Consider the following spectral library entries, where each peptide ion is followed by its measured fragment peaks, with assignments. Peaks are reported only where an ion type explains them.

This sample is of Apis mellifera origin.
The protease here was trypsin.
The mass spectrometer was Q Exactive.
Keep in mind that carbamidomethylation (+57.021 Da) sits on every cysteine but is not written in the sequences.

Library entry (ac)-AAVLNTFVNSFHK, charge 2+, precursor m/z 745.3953
110.072|23 (imm(H)) / 120.081|17 (imm(F)) / 129.102|20 (y1-H2O) / 147.113|10 (y1) / 185.092|61 (b2)
216.098|7 (int(NT)) / 228.134|8 (int(LN)) / 256.165|50 (a3) / 266.161|17 (y2-H2O) / 284.160|100 (b3)
329.181|6 (int(LNT)) / 397.243|15 (b4) / 431.238|7 (y3) / 518.271|16 (y4) / 632.316|28 (y5)
731.385|21 (y6) / 878.450|36 (y7) / 979.498|38 (y8) / 1076.515|34 (y9-NH3) / 1093.543|70 (y9)
1188.611|9 (b11-H2O) / 1189.599|18 (b11-NH3) / 1206.618|58 (b11)
Reliability: secure, 99%

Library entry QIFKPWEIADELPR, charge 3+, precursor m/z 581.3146
120.081|77 (imm(F)) / 159.077|63 (int(AD-CO)) / 175.119|29 (y1) / 187.071|30 (int(AD)) / 214.155|13 (a2)
255.145|24 (y2-NH3) / 259.165|14 (b4++) / 272.172|21 (y2) / 284.141|17 (int(PW)) / 385.262|21 (y3)
413.179|21 (int(PWE)) / 514.298|52 (y4) / 629.325|64 (y5) / 700.362|100 (y6) / 813.449|46 (y7)
912.459|17 (b7-NH3) / 942.484|24 (y8)
Reliability: secure, 99%

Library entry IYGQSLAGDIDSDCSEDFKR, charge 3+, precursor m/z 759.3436
136.076|100 (imm(Y)) / 173.129|16 (int(SL-CO)) / 175.119|50 (y1) / 186.087|16 (int(GQ)) / 201.123|33 (int(SL))
244.093|15 (int(AGD)) / 249.160|84 (a2) / 255.108|17 (int(GQS-H2O)) / 273.118|17 (int(GQS)) / 277.154|26 (b2)
450.282|37 (y3) / 565.305|17 (y4) / 686.294|15 (y11++) / 781.383|22 (y6) / 941.412|50 (y7)
1056.438|33 (y8) / 1143.473|51 (y9) / 1258.502|60 (y10) / 1486.623|14 (y12) / 1543.639|63 (y13)
1614.657|34 (y14)
Reliability: secure, 99%

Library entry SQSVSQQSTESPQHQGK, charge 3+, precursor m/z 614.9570
129.102|16 (y1-H2O) / 187.109|12 (y2-NH3) / 199.072|12 (b2-NH3) / 216.098|100 (b2) / 285.119|34 (b3-H2O)
332.194|11 (y3) / 469.250|46 (y4) / 694.360|65 (y6) / 721.337|14 (y13++) / 781.387|51 (y7)
910.431|19 (y8) / 1011.478|20 (y9) / 1098.505|52 (y10) / 1209.521|21 (y11-NH3)
Reliability: secure, 99%